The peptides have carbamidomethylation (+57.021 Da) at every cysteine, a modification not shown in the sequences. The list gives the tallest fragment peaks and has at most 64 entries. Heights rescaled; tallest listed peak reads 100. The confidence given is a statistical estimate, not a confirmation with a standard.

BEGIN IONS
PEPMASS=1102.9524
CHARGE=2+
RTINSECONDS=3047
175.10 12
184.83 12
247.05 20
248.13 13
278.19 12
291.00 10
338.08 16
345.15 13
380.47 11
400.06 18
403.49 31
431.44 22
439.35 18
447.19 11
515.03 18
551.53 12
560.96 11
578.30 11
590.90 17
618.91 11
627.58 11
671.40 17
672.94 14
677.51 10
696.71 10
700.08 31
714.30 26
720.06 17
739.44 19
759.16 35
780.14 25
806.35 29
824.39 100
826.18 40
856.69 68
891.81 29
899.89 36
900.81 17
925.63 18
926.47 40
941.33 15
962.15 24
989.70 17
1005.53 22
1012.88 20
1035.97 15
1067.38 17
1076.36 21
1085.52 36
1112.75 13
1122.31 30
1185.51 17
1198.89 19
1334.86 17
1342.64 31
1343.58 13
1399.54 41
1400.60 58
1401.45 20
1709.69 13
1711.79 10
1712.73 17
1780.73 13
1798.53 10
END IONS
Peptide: VFCSPSQGPCCTPQCTYR
Confidence: very high, 99%
Runners-up: n/a
Mods: only the fixed ones; Precursor mass error: -0.2 ppm; Cleavages seen: 10 of 17; Species: Danio rerio; Residues the ladder does not order: V1-F2, P5-Q7, P9-C10, C11-T12, P13-C15
Peaks accounted for: 175.10 = y1; 338.08 = y2; 439.35 = y3; 824.39 = y6; 1085.52 = y8; 1342.64 = y10; 1399.54 = y11; 700.08 = y11 2+; 1711.79 = y14; 856.69 = y14 2+; 899.89 = y15 2+; 247.05 = b2; 806.35 = b7; 1067.38 = y8-H2O; 1780.73 = y15-H2O; 1343.58 = y10 isotope

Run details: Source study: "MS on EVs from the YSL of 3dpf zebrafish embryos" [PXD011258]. In terms of species, the sample is from Danio rerio. Sample details: material: extracellular vesicles. The protein sample was treated with trypsin for digestion. Instrument: LTQ Orbitrap (fragmentation by HCD). Fragments were measured at unit resolution, so match them within 0.5 m/z.